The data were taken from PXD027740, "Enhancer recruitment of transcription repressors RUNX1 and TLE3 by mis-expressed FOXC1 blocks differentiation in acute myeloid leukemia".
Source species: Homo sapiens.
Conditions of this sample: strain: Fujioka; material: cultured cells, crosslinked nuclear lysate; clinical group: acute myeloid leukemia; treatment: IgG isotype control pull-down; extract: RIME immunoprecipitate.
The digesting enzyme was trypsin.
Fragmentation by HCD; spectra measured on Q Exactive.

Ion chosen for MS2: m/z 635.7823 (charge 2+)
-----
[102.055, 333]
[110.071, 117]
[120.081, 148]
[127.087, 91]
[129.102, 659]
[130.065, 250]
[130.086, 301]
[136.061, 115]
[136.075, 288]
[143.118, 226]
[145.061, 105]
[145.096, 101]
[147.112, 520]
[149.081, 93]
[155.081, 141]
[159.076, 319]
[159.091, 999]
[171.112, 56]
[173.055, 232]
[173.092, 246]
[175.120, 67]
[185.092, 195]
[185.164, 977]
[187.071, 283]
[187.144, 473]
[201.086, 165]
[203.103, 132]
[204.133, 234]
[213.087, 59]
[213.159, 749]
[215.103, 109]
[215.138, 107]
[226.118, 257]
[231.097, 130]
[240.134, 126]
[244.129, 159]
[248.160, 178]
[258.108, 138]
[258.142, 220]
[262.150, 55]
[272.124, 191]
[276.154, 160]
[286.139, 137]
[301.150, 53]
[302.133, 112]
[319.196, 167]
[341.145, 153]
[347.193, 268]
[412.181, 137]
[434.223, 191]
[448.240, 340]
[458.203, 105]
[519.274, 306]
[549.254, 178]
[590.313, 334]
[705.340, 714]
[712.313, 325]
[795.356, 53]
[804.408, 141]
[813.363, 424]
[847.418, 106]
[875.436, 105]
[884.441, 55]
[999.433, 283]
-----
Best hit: DGVWTYDDATK
Estimated probability: 0.99
Elemental formula: C56H79N13O21
Theoretical neutral mass: 1269.5513 Da
Precursor error: -1.0 ppm
Explained intensity: 35%
Bonds covered: 9 of 10
Source protein: Immunoglobulin G-binding protein G (spg, P06654)
Protein positions: 336-346
Precursor neutral mass: 1269.550 Da
Termini: one end was not made by the enzyme
Order taken from the database: D1-G2
Annotation:
159.091  imm(W)
129.102  y1-18
147.112  y1
813.363  y7
712.313  y6
130.086  y1-17
136.075  imm(Y)
999.433  y8
173.055  b2
272.124  b3
434.223  y4
549.254  y5
248.160  y2
319.196  y3
244.129  a3
458.203  b4
145.061  a2
795.356  y7-18